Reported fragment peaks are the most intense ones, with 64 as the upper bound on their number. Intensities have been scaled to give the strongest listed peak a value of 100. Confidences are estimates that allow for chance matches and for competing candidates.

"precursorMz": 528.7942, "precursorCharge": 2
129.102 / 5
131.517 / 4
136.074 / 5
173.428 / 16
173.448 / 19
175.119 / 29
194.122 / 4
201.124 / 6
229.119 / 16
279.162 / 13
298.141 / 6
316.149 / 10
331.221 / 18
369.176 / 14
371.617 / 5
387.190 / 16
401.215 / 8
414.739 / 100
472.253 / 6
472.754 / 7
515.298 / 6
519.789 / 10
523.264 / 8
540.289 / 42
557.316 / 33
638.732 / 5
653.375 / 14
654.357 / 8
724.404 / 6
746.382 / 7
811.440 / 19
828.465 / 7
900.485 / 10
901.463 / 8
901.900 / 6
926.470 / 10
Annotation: y1 +R = 175.12, y2 +R = 331.22, y4 +PE = 557.32, y4++ = 279.16, y7 +SAL = 828.47, y7++ = 414.74, y8++ +D = 472.25, b2 +LD = 229.12, b3 +S = 316.15, b4 +A = 387.19, y4-NH3 = 540.29, y5-NH3 = 653.38, y6-NH3 = 724.40, y7-NH3 = 811.44, y8-NH3 = 926.47, b3-H2O = 298.14, b4-H2O = 369.18, a2 = 201.12, p-H2O++ = 519.79, y8++ M+1 = 472.75
First choice: LDSALPERR, probability 99%
Mods: none
Theoretical neutral mass: 1055.5724 Da
Precursor error: +1.4 ppm
Intensity explained: 75%
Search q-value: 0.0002
Source protein: Tudor domain-containing protein 6 (Tdrd6, P61407)
Residues: 1278-1286
Neutral mass: 1055.574 Da

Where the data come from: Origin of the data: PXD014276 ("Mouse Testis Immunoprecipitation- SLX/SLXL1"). The sample is from Mus musculus. Recorded for this sample: material: testis lysate; treatment: SLX/SLXL1 antibody immunoprecipitation. enzyme=trypsin. Fragmentation type: HCD.